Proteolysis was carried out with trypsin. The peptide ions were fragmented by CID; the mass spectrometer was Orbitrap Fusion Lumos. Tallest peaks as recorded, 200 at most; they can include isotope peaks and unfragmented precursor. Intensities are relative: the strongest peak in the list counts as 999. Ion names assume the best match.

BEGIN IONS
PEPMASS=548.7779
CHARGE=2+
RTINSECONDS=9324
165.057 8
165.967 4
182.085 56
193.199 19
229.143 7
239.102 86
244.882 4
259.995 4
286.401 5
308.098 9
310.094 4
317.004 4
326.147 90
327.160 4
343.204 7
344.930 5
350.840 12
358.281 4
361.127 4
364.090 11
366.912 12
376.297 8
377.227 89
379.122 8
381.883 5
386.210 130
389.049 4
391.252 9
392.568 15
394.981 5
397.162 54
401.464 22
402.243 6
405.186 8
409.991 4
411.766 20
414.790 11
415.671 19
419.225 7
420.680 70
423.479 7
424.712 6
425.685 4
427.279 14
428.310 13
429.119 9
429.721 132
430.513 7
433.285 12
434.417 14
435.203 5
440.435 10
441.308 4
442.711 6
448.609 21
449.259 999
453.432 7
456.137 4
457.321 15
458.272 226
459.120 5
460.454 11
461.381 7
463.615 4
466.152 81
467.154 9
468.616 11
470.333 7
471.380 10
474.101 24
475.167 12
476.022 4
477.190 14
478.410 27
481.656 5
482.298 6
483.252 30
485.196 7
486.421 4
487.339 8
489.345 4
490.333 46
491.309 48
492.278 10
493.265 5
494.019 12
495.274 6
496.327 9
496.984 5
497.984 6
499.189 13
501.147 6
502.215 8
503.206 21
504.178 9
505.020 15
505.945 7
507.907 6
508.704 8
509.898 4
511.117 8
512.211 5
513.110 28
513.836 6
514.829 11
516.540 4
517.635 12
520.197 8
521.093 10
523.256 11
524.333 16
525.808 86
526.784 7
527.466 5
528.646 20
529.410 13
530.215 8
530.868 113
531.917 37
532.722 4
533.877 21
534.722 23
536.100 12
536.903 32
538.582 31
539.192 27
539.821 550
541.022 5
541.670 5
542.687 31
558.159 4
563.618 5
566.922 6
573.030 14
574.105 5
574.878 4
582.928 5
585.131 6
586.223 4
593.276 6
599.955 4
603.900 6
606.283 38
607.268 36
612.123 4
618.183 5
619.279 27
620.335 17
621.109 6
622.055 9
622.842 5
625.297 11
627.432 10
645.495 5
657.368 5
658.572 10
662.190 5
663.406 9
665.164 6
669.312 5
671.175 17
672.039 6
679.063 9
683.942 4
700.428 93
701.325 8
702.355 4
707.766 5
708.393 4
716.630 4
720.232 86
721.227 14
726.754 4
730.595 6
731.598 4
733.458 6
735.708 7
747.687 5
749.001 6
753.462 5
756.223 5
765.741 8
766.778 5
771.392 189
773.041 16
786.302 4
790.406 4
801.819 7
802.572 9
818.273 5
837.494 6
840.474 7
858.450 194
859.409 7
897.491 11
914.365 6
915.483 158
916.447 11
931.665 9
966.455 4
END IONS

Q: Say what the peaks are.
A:
182.085  y1 +Y
239.102  y2 +G
326.147  y3 +S
397.162  y4 +A
377.227  b1 +[TMT6plex]-F
771.392  b5
858.450  b6 +S
915.483  b7 +G
840.474  b6-H2O
897.491  b7-H2O

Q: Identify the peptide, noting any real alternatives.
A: [TMT6plex]-FPPEASGY (confident)